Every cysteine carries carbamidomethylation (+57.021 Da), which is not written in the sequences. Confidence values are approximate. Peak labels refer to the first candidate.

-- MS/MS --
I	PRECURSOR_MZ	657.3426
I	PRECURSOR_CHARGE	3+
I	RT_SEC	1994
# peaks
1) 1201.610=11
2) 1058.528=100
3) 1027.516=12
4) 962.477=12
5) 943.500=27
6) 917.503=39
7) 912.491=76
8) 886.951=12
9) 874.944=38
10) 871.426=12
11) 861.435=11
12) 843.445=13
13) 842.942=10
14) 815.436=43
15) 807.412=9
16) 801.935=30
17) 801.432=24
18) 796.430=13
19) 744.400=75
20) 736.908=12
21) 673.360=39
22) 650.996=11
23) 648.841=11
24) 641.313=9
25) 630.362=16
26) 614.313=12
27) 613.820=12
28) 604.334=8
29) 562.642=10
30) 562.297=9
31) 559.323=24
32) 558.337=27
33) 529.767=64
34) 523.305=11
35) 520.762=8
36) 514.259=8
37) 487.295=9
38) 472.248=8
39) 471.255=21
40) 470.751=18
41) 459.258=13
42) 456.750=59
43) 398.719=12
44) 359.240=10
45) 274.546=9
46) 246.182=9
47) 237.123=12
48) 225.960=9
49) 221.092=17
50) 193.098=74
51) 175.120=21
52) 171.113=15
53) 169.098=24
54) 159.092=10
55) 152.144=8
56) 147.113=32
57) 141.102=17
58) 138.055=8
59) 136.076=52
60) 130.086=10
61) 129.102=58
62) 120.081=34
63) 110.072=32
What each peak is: b10 1058.528 | y9 912.491 | y7 744.400 | b10(2+) 529.767 | y9(2+) 456.750 | y8 815.436 | y6 673.360 | imm. F 120.081 | b9 943.500 | y5 558.337 | internal-PA 169.098 | y1 175.120 | internal-PA-28 141.102 | a2 171.113 | b8 796.430 | y10 1027.516 | b8(2+) 398.719 | y3 359.240 | y4 487.295 | b9(2+) 472.248 | y10(2+) 514.259 | b10-18(2+) 520.762
Ranked matches:
* PTVRPASSFDPAADAQALR	firm, 99%
PTMs: none
Chemical formula: C85H136N26O28
Precursor error: +2.1 ppm
Intensity explained: 48%
Bond coverage: 10 of 18
Observed mass: 1969.006 Da

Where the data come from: Species of origin: Scophthalmus maximus. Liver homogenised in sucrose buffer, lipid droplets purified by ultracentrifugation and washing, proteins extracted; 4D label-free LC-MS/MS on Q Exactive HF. Recorded for this sample: material: liver lipid droplets; time: 48 hours post-injection; treatment: PBS injection (control). Proteins were digested with trypsin. Setup: Q Exactive HF, HCD.